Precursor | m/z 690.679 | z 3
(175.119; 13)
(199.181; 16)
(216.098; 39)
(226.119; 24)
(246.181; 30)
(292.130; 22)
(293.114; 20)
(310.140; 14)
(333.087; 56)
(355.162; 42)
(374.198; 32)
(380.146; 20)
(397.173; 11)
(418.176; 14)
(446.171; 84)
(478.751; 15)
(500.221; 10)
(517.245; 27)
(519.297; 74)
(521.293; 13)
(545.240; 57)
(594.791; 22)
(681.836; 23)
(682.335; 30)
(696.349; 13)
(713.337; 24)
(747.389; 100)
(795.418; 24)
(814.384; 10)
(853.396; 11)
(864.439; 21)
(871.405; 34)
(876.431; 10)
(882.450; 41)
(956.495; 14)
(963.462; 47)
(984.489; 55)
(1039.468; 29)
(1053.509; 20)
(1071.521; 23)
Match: LLSNHMVSPQSEPESSSLK
Confidence in the match: fairly confident
Modified residues: none
Molecular formula: C87H144N24O32S
Bond coverage: 7 of 18
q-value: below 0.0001
Residues the ladder does not order: L1-M6, P9-Q10, P13-E14, S15-K19
Explained peaks: 199.181 a2; 374.198 y7++; 521.293 y5; 594.791 y11++; 696.349 b6; 747.389 y7; 795.418 b7; 853.396 b16-H2O++; 864.439 b8-H2O; 876.431 y8; 882.450 b8; 963.462 y9
Looks chimeric with: AYQHGGVTGLSQY [z=2] - 310.140 y2; 397.173 y3; 713.337 b7; 814.384 b8; 871.405 b9; 984.489 b10; 1071.521 b11

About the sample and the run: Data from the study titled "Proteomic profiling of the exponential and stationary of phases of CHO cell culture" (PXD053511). Sample: Cricetulus griseus. Proteolysis was carried out with trypsin. Spectra from Orbitrap Eclipse, fragmentation method HCD.